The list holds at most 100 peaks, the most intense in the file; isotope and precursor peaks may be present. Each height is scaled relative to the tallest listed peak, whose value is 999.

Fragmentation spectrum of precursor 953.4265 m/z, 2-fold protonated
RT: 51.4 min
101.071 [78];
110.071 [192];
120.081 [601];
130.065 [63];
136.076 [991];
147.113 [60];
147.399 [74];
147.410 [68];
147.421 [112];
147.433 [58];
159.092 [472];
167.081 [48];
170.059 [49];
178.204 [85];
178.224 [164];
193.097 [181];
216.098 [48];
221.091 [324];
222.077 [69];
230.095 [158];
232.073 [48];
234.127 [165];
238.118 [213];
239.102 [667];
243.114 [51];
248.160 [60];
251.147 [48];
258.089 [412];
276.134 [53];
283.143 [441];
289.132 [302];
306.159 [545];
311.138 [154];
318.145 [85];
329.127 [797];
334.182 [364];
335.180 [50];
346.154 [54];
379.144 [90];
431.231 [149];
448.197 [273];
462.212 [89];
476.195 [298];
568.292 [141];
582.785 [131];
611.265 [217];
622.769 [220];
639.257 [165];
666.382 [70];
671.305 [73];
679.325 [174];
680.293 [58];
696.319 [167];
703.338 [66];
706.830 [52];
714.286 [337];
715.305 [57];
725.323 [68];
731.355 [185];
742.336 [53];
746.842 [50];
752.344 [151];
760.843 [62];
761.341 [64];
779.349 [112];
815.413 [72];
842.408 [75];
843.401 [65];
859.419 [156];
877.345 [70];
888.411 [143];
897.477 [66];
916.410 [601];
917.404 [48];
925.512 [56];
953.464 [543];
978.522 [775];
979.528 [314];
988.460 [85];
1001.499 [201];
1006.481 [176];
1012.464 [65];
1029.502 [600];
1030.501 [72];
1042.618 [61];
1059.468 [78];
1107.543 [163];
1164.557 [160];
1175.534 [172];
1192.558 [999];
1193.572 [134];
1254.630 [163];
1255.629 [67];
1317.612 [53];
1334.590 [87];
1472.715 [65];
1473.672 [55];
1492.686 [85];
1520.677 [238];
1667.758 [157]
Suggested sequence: WFQSMVHIYPC[+57.0215]AFYG
Confidence: confident
Could also be: n/a
Modified residues: carbamidomethylation on C11 | Molecular formula: C92H120N20O21S2 | Matched intensity: 59% | Bonds covered: 9 of 14 | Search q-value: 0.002 | Observed mass: 1904.838 Da | Peptide ends: one end was not made by the enzyme | Order taken from the database: W1-Q3, S4-M5, P10-C11, Y14-G15
Annotation:
Q immonium	101.07
H immonium	110.07
F immonium	120.08
Y immonium	136.08
W immonium	159.09
internal-QS	216.10
y2-18	221.09
internal-PC[+57.0215]-28	230.10
internal-C[+57.0215]A	232.07
y2	239.10
internal-HI	251.15
internal-PC[+57.0215]	258.09
internal-FQ	276.13
internal-FY-28	283.14
a2	306.16
internal-FY	311.14
internal-SMV	318.15
internal-PC[+57.0215]A	329.13
internal-C[+57.0215]AF	379.14
b3	462.21
internal-PC[+57.0215]AF	476.20
internal-PC[+57.0215]AFY	639.26
b5	680.29
y6	714.29
b11^2	725.32
b12^2	760.84
b6-18	761.34
b6	779.35
y7	877.35
a7	888.41
b7	916.41
b7 iso1	917.40
a8	1001.50
b8-17	1012.46
b8	1029.50
b8 iso1	1030.50
a9	1164.56
b9-17	1175.53
b9	1192.56
b9 iso1	1193.57
a12	1492.69
b12	1520.68
b13	1667.76

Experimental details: Sample details: run type: standard; material: synthetic tryptic peptide pool. For these measurements the instrument was Orbitrap Fusion ETD and fragmentation was done by HCD. No biological sample was used; the peptides were synthesised.